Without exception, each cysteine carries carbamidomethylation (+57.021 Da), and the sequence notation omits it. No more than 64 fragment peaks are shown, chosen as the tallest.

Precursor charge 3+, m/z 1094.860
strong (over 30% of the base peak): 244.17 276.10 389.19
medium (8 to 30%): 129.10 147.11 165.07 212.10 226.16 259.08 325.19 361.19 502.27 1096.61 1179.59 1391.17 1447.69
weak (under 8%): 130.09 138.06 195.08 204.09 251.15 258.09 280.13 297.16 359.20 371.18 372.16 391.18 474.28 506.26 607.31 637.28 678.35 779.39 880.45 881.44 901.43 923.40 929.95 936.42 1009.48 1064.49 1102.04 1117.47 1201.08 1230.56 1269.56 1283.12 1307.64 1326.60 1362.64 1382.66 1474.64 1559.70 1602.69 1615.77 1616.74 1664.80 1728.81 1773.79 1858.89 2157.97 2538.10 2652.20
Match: M[Oxidation]QIIGCYAQTELGHGSNVQGLETTATFDPK, 0.99
Elemental formula: C140H220N38O49S2
Calculated mass: 3281.5333 Da
Matched intensity: 77%
Bonds covered: 19 of 29
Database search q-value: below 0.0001
Neutral mass: 3281.558 Da
Peak identities: y1 147.11, y2 244.17, y3 359.20, y4 506.26, y5 607.31, y6 678.35, y7 779.39, y8 880.45, y9 1009.48, y11 1179.59, y12 1307.64, y16 1664.80, y17^2 901.43, y18 1858.89, y18^2 929.95, y23^2 1201.08, y25^2 1362.64, y26^2 1391.17, y27^2 1447.69, b2 276.10, b3 389.19, b4 502.27, y1-H2O 129.10, y1-NH3 130.09, y2-H2O 226.16, y26-NH3^2 1382.66, b2-CH4SO 212.10, b2-H2O 258.09, b2-NH3 259.08, b3-CH4SO 325.19, b3-H2O 371.18, b3-NH3 372.16, b29-H2O^2 1559.70, a3 361.19, a4 474.28

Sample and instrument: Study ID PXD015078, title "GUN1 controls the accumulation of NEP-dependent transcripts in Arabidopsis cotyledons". Sample source (organism): Arabidopsis thaliana. Conditions of this sample: strain: Col-0; genotype: wild type; material: seedlings (cotyledons); treatment: lincomycin; time: 6 days after sowing; extract: soluble protein fraction. Enzyme: trypsin. Instrument for these spectra: Q Exactive.